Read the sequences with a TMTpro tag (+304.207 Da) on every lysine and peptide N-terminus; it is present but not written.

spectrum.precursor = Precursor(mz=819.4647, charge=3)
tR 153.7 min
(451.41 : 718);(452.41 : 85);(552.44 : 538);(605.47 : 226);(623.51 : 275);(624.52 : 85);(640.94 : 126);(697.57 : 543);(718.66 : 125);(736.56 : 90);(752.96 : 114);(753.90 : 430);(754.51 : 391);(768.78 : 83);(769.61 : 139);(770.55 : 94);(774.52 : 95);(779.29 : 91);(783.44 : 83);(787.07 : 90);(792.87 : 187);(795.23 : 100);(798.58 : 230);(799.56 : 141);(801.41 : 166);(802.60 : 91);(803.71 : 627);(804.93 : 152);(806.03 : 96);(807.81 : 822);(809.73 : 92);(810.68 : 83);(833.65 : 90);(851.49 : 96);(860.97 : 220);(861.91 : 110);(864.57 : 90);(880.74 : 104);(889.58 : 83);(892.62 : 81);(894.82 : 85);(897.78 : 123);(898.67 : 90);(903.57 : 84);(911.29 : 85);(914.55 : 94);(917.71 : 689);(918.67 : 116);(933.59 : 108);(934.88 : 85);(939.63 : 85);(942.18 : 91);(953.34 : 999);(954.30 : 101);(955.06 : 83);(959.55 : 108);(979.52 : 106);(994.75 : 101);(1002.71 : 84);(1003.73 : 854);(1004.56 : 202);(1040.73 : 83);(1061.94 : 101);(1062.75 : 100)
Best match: VLEDQFDEIIVDIATK
Chance of being right: 90%
Calculated monoisotopic mass: 2455.3707 Da
Precursor mass error: +0.6 ppm
Explained intensity: 51%
Backbone bonds with an ion: 9 of 15
Organism: Homo sapiens
Residues whose order the peaks leave open: V1-Q5, F6-E8
Annotation: 451.41: y1 | 452.41: y1 iso1 | 552.44: y2 | 605.47: y3-H2O | 623.51: y3 | 624.52: y3 iso1 | 640.94: b8++ | 697.57: b9++ | 736.56: y4 | 753.90: b10++ | 803.71: b11++ | 851.49: y5 | 889.58: b5 | 917.71: b13++ | 953.34: b14++ | 1003.73: b15++

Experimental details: Source organism: Homo sapiens. The sample: strain: HEK293T; material: cultured cells; extract: AHA-labelled newly synthesized proteins, streptavidin enrichment. The peptides result from digestion with trypsin. Run on Orbitrap Fusion Lumos, fragmented with CID. Fragment m/z values are accurate only to about 0.5.